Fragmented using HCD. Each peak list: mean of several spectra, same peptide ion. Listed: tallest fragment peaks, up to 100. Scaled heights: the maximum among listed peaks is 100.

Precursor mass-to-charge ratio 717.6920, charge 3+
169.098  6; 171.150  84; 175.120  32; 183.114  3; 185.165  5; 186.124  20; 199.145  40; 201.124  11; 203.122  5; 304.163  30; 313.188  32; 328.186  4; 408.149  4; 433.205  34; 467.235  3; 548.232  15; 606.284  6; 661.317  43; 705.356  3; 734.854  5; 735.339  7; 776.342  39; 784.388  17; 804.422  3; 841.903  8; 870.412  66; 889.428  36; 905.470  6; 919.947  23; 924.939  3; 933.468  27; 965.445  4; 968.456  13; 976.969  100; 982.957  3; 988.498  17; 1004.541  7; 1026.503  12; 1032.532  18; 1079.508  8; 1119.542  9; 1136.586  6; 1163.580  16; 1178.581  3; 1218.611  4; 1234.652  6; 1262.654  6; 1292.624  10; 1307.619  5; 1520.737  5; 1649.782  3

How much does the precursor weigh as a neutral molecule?
M = (m/z − 1.00728) × 3 = 2150.054 Da.

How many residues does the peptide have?
It contains 19 residues.

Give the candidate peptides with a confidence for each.
VVNVGDVVEVMVLDIDEER with a sodium ion in place of a proton (+21.982 Da); the site is not settled 99%

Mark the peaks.
171.150 [a2]; 175.120 [y1]; 199.145 [b2]; 304.163 [y2]; 313.188 [b3]; 328.186 [internal VLD]; 433.205 [y3]; 548.232 [y4]; 661.317 [y5]; 734.854 [y12(2+)]; 776.342 [y6]; 784.388 [y13(2+)]; 841.903 [y14(2+)]; 870.412 [y15(2+)]; 889.428 [y7]; 905.470 [a9]; 919.947 [y16(2+)]; 933.468 [b9]; 968.456 [y17-NH3(2+)]; 976.969 [y17(2+)]; 988.498 [y8]; 1004.541 [a10]; 1026.503 [y18(2+)]; 1032.532 [b10]; 1119.542 [y9]; 1163.580 [b11]; 1218.611 [y10]; 1234.652 [a12]; 1262.654 [b12]